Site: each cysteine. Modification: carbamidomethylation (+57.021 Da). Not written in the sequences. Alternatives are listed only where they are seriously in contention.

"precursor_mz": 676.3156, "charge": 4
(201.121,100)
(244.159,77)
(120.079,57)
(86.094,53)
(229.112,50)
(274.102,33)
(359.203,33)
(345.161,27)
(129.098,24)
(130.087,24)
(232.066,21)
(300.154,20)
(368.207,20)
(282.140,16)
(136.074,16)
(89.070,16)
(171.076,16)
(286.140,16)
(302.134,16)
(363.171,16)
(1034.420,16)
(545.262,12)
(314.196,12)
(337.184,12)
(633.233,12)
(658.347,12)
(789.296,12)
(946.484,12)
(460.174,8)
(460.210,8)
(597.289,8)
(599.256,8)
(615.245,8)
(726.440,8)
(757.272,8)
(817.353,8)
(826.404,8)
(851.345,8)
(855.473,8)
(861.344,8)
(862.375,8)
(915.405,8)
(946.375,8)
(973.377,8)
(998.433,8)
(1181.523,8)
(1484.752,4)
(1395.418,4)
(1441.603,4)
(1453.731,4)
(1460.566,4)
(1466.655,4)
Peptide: DLACLGFSADLVMQSFCHTAAYPK (confidence 60%) / none of these (confidence 40%)
Measured neutral mass: 2701.233 Da
Fragment assignments:
(201.121,100) [a2]
(244.159,77) [y2]
(120.079,57) [immonium F]
(86.094,53) [immonium L/I]
(229.112,50) [b2]
(274.102,33) [none]
(359.203,33) [none]
(345.161,27) [none]
(129.098,24) [y1-H2O]
(130.087,24) [none]
(232.066,21) [AC internal]
(300.154,20) [none]
(368.207,20) [none]
(282.140,16) [b3-H2O]
(136.074,16) [immonium Y]
(89.070,16) [none]
(171.076,16) [none]
(286.140,16) [none]
(302.134,16) [none]
(363.171,16) [none]
(1034.420,16) [none]
(545.262,12) [none]
(314.196,12) [none]
(337.184,12) [none]
(633.233,12) [none]
(658.347,12) [none]
(789.296,12) [none]
(946.484,12) [none]
(460.174,8) [b4]
(460.210,8) [none]
(597.289,8) [none]
(599.256,8) [none]
(615.245,8) [none]
(726.440,8) [none]
(757.272,8) [none]
(817.353,8) [none]
(826.404,8) [none]
(851.345,8) [none]
(855.473,8) [none]
(861.344,8) [none]
(862.375,8) [none]
(915.405,8) [none]
(946.375,8) [none]
(973.377,8) [none]
(998.433,8) [none]
(1181.523,8) [y10]
(1484.752,4) [none]
(1395.418,4) [none]
(1441.603,4) [none]
(1453.731,4) [none]
(1460.566,4) [none]
(1466.655,4) [none]

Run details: Enzyme used for proteolysis: trypsin.